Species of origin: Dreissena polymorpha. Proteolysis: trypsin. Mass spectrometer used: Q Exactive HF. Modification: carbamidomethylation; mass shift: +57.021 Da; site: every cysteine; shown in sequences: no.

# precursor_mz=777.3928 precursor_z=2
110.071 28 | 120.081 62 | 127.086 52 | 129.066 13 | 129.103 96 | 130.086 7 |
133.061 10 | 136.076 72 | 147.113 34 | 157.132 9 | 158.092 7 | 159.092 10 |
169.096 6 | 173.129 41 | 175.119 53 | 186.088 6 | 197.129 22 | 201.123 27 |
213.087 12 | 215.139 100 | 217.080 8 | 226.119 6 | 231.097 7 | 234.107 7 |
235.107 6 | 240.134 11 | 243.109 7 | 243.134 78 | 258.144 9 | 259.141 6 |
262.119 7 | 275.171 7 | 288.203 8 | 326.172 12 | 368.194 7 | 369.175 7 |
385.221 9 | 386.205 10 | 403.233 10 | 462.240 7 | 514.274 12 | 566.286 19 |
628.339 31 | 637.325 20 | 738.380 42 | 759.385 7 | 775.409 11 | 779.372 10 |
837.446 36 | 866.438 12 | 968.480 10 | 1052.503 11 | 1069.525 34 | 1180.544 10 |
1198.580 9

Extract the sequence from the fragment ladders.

Precursor (2+) at m/z 777.3928: neutral mass 1552.771 Da.

For the y series, read from the C-terminus and start from water plus a proton (19.018):
y1 147.113: +128.095 = K
y2 275.171: +128.058 = Q
y3 403.233: +128.062 = Q
y4 566.286: +163.053 = Y
y5 637.325: +71.039 = A
y6 738.380: +101.055 = T
y7 837.446: +99.066 = V
y8 968.480: +131.034 = M
y9 1069.525: +101.045 = T
y10 1198.580: +129.055 = E
The last y ion falls 355.20 short of MH+, which corresponds to residues not identified by this step

The steps fix {355.20}ETMVTAYQQK, where a mass stands for residues that they leave open.

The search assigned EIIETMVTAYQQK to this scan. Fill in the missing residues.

355.20: EII, 355.211 by calculation
The whole peptide comes to 1552.781 Da, against 1552.771 measured.

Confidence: 0.90
Labelled peaks: y1 147.11, y2 275.17, y3 403.23, y4 566.29, y5 637.33, y6 738.38, y7 837.45, y8 968.48, y9 1069.53, y10 1198.58, b2 243.13, y1-H2O 129.10, y1-NH3 130.09, y2-NH3 258.14, y3-H2O 385.22, y3-NH3 386.21, y9-NH3 1052.50, y10-H2O 1180.54, a2 215.14, int(VT-CO) 173.13, int(VT) 201.12, int(ET-H2O) 213.09, int(ET) 231.10, int(AY) 235.11, imm(Y) 136.08